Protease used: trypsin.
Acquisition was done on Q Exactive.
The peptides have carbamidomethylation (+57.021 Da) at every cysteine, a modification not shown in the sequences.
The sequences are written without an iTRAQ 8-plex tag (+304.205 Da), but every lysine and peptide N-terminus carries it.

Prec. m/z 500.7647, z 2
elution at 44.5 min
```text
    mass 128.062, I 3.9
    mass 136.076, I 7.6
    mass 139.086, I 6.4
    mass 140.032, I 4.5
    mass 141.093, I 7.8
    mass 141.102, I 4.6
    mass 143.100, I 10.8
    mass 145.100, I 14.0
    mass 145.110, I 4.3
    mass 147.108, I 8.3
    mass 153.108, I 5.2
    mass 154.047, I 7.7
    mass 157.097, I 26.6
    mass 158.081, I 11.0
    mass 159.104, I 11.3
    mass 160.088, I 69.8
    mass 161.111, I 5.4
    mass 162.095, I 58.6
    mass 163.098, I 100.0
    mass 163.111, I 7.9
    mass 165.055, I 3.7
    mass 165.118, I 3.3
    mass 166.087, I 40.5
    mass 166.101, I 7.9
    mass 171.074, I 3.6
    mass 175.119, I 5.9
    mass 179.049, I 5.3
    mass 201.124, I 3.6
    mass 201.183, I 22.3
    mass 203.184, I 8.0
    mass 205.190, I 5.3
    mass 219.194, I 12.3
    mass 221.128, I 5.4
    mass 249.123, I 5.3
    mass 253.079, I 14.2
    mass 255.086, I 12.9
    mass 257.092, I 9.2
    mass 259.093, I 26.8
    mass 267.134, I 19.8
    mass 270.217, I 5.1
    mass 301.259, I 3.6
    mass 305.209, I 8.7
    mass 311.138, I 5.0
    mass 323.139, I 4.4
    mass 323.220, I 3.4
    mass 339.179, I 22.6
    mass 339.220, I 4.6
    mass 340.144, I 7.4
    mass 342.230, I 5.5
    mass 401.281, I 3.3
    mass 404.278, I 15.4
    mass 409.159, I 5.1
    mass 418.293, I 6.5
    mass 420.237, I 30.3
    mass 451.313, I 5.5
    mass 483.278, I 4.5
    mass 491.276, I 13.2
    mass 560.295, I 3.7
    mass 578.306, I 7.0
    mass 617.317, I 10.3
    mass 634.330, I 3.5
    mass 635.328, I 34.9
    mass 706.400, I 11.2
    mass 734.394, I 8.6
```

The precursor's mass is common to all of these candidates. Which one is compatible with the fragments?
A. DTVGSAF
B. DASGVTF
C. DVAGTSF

Final answer: B, DASGVTF. Count of matched b and y ions: 2 for A, 7 for B and 2 for C.

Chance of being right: 99%
Fragment ions:
  166.087 y1+
  249.123 y2-H2O+
  267.134 y2+
  305.209 tag ion
  420.237 b1+
  491.276 b2+
  560.295 b3-H2O+
  578.306 b3+
  617.317 b4-H2O+
  635.328 b4+
  706.400 a5+
  734.394 b5+